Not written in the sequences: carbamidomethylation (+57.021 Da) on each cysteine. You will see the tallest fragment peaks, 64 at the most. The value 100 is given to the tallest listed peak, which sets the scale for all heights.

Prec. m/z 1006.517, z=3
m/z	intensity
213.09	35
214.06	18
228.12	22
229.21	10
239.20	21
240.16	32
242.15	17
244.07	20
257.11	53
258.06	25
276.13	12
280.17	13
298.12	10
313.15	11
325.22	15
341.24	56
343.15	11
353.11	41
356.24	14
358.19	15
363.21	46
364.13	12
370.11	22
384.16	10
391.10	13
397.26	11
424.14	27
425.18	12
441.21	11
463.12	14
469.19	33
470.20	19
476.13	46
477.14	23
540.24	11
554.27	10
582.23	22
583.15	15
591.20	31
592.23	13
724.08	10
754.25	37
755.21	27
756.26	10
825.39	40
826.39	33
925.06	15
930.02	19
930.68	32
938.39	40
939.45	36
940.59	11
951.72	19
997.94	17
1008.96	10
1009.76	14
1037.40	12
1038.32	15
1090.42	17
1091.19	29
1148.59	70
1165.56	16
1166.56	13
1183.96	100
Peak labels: 213.09 (b2) | 276.13 (y2) | 313.15 (a3) | 341.24 (b3) | 363.21 (y3) | 364.13 (y3 13C) | 441.21 (a4) | 469.19 (b4) | 476.13 (y4) | 554.27 (a5) | 582.23 (b5) | 591.20 (y5) | 592.23 (y5 13C) | 754.25 (y6) | 825.39 (y7) | 938.39 (y8) | 1008.96 (y17^2) | 1037.40 (y9) | 1090.42 (y18^2) | 1165.56 (y10) | 1166.56 (y10 13C)
Possible sequences:
1. LVQQLAADYDRFGLFDQVLAYDLSEK, probability 99%
Elemental formula: C138H209N33O43
Calculated mass: 3016.5182 Da
Explained intensity: 35%
Bonds covered: 15 of 25
Stretches of unproven order: L1-V2, A6-D8, D10-D16, E25-K26

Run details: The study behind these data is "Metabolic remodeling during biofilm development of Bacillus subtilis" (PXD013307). The sample originates from Bacillus subtilis subsp. subtilis NCIB 3610 = ATCC 6051 = DSM 10. Sample details: strain: NCIB 3610; material: pellicle biofilm cells; time: 28 h. For digestion, trypsin was used. The spectra were recorded with HCD fragmentation. Fragment m/z values are accurate only to about 0.5.